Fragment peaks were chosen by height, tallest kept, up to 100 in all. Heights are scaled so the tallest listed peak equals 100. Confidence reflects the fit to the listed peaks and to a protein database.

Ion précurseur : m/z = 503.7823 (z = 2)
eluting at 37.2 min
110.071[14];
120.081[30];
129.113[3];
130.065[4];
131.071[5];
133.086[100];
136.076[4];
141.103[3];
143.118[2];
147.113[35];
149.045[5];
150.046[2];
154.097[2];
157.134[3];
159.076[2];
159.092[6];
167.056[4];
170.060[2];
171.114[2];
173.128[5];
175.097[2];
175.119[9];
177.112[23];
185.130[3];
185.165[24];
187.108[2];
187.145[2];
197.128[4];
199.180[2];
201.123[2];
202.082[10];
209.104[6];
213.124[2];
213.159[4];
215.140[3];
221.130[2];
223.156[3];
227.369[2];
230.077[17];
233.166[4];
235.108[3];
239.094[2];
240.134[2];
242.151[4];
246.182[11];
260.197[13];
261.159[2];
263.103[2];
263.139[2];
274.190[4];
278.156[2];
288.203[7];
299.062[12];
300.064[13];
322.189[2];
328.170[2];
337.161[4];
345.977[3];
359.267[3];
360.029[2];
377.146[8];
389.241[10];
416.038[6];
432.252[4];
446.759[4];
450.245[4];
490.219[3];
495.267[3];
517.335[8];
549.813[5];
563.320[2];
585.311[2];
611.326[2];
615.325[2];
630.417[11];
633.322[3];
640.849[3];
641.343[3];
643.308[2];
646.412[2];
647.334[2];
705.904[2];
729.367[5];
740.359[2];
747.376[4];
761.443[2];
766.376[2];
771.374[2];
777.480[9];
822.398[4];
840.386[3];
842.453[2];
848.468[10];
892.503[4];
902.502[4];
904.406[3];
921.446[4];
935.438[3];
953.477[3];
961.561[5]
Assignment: NDFLKEIK [99%]
Modifications: none; Formula: C46H75N11O14; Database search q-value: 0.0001; From protein: Discoidin domain-containing receptor 2 (DDR2, Q16832); Protein positions: 620-627; Taxon: Homo sapiens
Peak annotations: 147.11 is y1, 260.20 is y2, 389.24 is y3, 517.34 is y4, 630.42 is y5, 777.48 is y6, 892.50 is y7, 446.76 is y7(2+), 230.08 is b2, 377.15 is b3, 747.38 is b6, 202.08 is a2, 495.27 is parent-17(2+), 120.08 is imm. F
Probable co-eluting peptide: VLQAHISDTSVIVK, charge 3, m/z 503.96; its peaks: 213.16 is b2, 246.18 is y2, 359.27 is y3, 646.41 is y6, 761.44 is y7, 848.47 is y8, 961.56 is y9

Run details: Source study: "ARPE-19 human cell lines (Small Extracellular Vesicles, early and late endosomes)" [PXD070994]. The sample was sourced from Homo sapiens. Recorded for this sample: strain: ARPE-19; material: small extracellular vesicles. The protease here was trypsin. MS/MS acquired on Q Exactive HF.